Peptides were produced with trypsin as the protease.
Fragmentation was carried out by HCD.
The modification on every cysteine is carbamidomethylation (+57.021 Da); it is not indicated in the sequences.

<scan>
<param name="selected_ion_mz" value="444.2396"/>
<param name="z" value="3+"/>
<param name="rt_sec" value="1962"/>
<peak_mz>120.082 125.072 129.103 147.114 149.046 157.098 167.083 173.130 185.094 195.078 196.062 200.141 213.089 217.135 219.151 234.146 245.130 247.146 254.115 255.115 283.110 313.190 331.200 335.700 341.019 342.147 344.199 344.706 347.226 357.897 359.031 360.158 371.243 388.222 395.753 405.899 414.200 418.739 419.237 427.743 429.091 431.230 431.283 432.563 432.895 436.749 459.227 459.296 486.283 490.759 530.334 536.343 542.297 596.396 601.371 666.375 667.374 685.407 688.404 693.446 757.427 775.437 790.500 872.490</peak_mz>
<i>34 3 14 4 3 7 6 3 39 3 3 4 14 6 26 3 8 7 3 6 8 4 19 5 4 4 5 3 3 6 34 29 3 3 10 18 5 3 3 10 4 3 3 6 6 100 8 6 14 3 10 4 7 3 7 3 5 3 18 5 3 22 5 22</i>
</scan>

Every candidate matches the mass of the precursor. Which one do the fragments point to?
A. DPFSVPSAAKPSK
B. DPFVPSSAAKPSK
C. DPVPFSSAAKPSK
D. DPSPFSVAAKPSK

B

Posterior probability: 0.99
Peak assignments: 147.114 = y1, 234.146 = y2, 331.200 = y3, 459.296 = y4, 530.334 = y5, 601.371 = y6, 688.404 = y7, 344.706 = y7 2+, 775.437 = y8, 388.222 = y8 2+, 872.490 = y9, 436.749 = y9 2+, 486.283 = y10 2+, 405.899 = y12 3+, 213.089 = b2, 360.158 = b3, 459.227 = b4, 129.103 = y1-H2O, 313.190 = y3-H2O, 157.098 = y3-H2O 2+, 335.700 = y7-H2O 2+, 757.427 = y8-H2O, 427.743 = y9-H2O 2+, 195.078 = b2-H2O, 342.147 = b3-H2O, 185.094 = a2, 431.230 = a4, 200.141 = internal AK, 217.135 = internal PF-CO, 219.151 = internal FV-CO, 245.130 = internal PF, 247.146 = internal FV, 344.199 = internal PFV, 414.200 = internal PSSAA, 542.297 = internal PSSAAK, 120.082 = Imm-F